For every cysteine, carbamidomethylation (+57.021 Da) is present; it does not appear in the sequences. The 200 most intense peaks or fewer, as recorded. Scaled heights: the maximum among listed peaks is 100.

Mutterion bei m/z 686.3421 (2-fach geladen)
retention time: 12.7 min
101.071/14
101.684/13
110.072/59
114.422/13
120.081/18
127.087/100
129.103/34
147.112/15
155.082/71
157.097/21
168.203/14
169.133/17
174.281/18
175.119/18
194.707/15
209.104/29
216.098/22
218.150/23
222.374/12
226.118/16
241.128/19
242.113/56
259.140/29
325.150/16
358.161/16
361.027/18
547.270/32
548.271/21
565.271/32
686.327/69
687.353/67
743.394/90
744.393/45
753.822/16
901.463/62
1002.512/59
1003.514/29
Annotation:
mz,ion
101.071,Q immonium
127.087,a2
129.103,y1-H2O
147.112,y1
155.082,b2
216.098,SQ internal
218.150,y2
242.113,b3
547.270,y5
548.271,y5 M+1
743.394,y7
744.393,y7 M+1
901.463,y9
1002.512,y10
1003.514,y10 M+1
First choice: GPSQTGTPVAEEAK 99%
Modifications: none | Molecular formula: C57H94N16O23 | Precursor mass error: +1.4 ppm | Cleavages seen: 8 of 13 | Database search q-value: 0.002 | Precursor neutral mass: 1370.670 Da | Order not shown by the fragments: G1-P2, G6-T7, P8-V9, A10-E12

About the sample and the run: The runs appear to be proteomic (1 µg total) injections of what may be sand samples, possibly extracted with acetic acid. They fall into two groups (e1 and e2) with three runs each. The digesting enzyme was trypsin. The fragmentation method was HCD.